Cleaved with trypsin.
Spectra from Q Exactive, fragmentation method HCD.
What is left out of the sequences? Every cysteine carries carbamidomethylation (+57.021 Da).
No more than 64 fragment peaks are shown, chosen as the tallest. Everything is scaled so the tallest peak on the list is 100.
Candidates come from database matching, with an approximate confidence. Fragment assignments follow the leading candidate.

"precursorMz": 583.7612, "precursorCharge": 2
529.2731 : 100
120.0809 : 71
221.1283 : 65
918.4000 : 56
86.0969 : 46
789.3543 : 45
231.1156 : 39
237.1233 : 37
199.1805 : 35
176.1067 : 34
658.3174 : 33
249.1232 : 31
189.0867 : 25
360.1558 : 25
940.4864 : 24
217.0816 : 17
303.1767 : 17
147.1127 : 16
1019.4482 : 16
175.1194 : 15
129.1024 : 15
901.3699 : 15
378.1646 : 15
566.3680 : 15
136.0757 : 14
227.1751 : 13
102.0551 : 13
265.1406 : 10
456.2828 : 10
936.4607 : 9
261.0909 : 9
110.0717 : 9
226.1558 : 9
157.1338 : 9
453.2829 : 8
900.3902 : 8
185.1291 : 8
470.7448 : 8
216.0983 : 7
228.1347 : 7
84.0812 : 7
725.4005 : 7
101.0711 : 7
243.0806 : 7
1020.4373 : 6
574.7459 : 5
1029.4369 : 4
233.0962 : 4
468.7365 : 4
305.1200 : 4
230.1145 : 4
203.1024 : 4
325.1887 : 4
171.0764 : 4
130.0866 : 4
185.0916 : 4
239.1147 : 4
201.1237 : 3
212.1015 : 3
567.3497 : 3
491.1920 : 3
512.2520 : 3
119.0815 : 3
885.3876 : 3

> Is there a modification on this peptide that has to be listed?
No, there is none to report.

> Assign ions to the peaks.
{"529.27": "y4", "120.08": "imm. F", "221.13": "a2", "918.40": "y7", "789.35": "y6", "231.12": "b2-H2O", "658.32": "y5", "249.12": "b2", "360.16": "b3-H2O", "303.18": "y2", "1019.45": "y8", "175.12": "y1", "901.37": "y7-NH3", "378.16": "b3", "102.06": "imm. E", "265.14": "y4 2+", "261.09": "internal EM", "900.39": "y7-H2O", "101.07": "imm. Q", "243.08": "internal EM-H2O", "233.10": "internal EM-CO", "491.19": "b4-H2O", "512.25": "y4-NH3"}

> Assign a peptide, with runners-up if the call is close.
#1 FTEMEPEQR, firm, 99%

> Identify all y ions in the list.
y1, y2, y4, y5, y6, y7 and y8.